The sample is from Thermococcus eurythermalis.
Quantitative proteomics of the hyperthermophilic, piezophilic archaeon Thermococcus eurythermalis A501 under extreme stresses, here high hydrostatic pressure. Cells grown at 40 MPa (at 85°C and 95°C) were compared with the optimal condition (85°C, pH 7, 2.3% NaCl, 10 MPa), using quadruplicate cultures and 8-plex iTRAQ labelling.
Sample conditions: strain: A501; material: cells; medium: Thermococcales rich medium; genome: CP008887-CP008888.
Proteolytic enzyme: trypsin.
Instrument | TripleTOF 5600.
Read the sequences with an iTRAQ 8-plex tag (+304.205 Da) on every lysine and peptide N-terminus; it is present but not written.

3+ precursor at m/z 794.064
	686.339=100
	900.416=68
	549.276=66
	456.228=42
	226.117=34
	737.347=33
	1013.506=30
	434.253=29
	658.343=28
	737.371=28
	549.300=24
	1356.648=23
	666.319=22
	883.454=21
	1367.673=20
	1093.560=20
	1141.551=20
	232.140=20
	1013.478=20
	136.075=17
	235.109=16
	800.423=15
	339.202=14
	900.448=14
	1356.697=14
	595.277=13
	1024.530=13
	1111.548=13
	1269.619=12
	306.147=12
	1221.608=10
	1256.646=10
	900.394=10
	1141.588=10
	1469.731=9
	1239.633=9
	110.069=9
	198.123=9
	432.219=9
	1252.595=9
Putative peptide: EDHPQLSQQLYAAYAEGR, firm
Formula: C97[13C]7H158N29[15N]O34; Explained intensity: 80%; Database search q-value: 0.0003; Taxon: Thermococcus eurythermalis; Observed mass: 2379.170 Da
Identified fragments: imm H at 110.069, imm Y at 136.075, internal PQ-CO at 198.123, internal PQ at 226.117, y2 at 232.140, internal YA at 235.109, internal PQL at 339.202, y4 at 432.219, b1 at 434.253, b5++ at 456.228, b2 at 549.276, y5 at 595.277, a3 at 658.343, y6 at 666.319, b3 at 686.339, y7 at 737.347, y8 at 900.416, y9 at 1013.506, b6 at 1024.530, b7-H2O at 1093.560, b7 at 1111.548, y10 at 1141.551, b8-H2O at 1221.608, b8 at 1239.633, y11-NH3 at 1252.595, y11 at 1269.619, y12 at 1356.648, b9 at 1367.673, y13 at 1469.731